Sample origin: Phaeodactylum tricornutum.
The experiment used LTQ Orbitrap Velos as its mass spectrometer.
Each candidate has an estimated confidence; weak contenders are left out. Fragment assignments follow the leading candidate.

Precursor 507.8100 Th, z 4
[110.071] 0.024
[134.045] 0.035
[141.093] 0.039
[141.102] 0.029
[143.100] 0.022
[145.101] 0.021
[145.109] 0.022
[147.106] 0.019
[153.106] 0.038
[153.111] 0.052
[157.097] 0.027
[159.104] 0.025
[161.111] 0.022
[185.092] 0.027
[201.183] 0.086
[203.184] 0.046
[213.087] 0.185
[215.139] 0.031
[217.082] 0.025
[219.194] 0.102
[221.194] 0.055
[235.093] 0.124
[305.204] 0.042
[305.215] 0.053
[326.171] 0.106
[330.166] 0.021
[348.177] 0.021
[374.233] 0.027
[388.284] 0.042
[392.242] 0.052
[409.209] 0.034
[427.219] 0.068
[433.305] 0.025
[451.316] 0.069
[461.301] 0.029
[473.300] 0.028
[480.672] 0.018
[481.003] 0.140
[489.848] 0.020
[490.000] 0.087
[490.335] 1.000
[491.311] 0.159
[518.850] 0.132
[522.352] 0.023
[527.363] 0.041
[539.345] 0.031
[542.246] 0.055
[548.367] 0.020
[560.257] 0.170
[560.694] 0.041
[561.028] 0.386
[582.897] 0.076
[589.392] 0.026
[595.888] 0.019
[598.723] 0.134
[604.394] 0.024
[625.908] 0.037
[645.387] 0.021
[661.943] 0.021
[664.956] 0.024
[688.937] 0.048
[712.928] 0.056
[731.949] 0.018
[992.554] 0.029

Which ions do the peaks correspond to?
ion	m/z
y(1)	134.045
int(PD-CO)	185.092
int(PD)	213.087
int(LT)	215.139
y(2)-H2O	217.082
y(2)	235.093
cleaved tag	305.215
int(PDL)	326.171
y(3)-H2O	330.166
y(3)	348.177
b(1)	392.242
int(PDLT)	427.219
b(2)-H2O	473.300
b(5)+++	490.335
b(2)	491.311
b(4)++	518.850
y(5)-H2O	542.246
y(5)	560.257
b(7)+++	561.028
b(8)+++	598.723
b(3)	604.394
int(K[+304.2054]PD)	645.387
y(7)++	712.928
y(6)	992.554

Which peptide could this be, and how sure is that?
[+304.2054]-SVIK[+304.2054]K[+304.2054]PDLTD
Est. probability: 90%

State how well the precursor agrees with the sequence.
The calculated m/z equals 507.8171; accordingly, the error equals -14.1 ppm.

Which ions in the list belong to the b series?
b1, b2, b3, b4, b5, b7 and b8.